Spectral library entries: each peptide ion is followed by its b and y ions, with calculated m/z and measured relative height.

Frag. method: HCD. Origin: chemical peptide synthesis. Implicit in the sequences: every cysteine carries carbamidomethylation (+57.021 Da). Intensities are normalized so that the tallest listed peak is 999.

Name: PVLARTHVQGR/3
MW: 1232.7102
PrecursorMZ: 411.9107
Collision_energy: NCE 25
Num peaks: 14
175.119 25 y1
197.128 102 b2
232.140 4 y2
310.213 5 b3
349.191 6 y6 2+
360.199 25 y3
388.232 15 b7 2+
427.241 6 y7 2+
459.267 22 y4
462.760 117 y8 2+
519.302 999 y9 2+
568.836 477 y10 2+
596.326 6 y5
775.457 6 b7

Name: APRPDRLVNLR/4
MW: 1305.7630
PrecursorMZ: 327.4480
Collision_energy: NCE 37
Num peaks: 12
169.097 31 b2
175.119 907 y1
288.203 238 y2
347.193 52 b6 2+
380.232 92 y9 3+
385.753 568 y6 2+
402.246 540 y3
412.583 621 y10 3+
443.267 127 y7 2+
491.793 999 y8 2+
501.314 578 y4
614.398 358 y5

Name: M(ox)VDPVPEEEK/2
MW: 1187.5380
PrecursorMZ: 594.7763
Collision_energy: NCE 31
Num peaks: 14
147.113 131 y1
247.111 431 b2
276.155 76 y2
362.138 501 b3
405.198 46 y3
414.211 69 y7 2+
459.191 29 b4
534.241 33 y4
558.259 71 b5
631.293 999 y5
730.362 55 y6
827.415 861 y7
942.441 508 y8
1041.510 61 y9

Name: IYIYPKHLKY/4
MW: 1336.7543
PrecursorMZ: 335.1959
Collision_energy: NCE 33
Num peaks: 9
182.081 686 y1
277.155 579 b2
310.176 999 y2
393.237 948 y6 2+
423.260 249 y3
474.769 210 y7 2+
560.319 691 y4
688.414 311 y5
785.467 777 y6

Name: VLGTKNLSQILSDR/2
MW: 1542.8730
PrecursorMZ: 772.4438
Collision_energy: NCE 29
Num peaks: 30
175.119 300 y1
213.160 220 b2
270.181 107 b3
290.146 52 y2
371.229 167 b4
377.178 244 y3
490.262 227 y4
499.324 88 b5
587.333 289 y10 2+
603.346 137 y5
613.367 130 b6
637.857 214 y11 2+
666.367 999 y12 2+
685.388 11 b13 2+
722.910 665 y13 2+
726.451 193 b7
731.405 155 y6
813.483 36 b8
818.437 670 y7
931.521 375 y8
941.541 50 b9
1045.564 895 y9
1054.625 66 b10
1167.710 51 b11
1173.659 249 y10
1254.742 17 b12
1274.706 28 y11
1331.728 297 y12
1369.769 56 b13
1444.812 12 y13

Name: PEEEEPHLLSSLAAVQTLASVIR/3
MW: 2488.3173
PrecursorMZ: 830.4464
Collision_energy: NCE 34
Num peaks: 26
175.119 645 y1
227.103 577 b2
288.203 201 y2
356.145 254 b3
424.675 569 b7 2+
474.303 288 y4
481.217 423 b8 2+
485.188 128 b4
537.759 148 b9 2+
545.341 628 y5
581.275 211 b10 2+
614.230 266 b5
624.791 189 b11 2+
658.425 542 y6
681.333 149 b12 2+
716.851 331 b13 2+
752.370 125 b14 2+
759.472 953 y7
848.342 130 b7
887.531 999 y8
961.426 138 b8
986.599 409 y9
1057.636 287 y10
1074.510 178 b9
1128.674 219 y11
1503.733 94 b14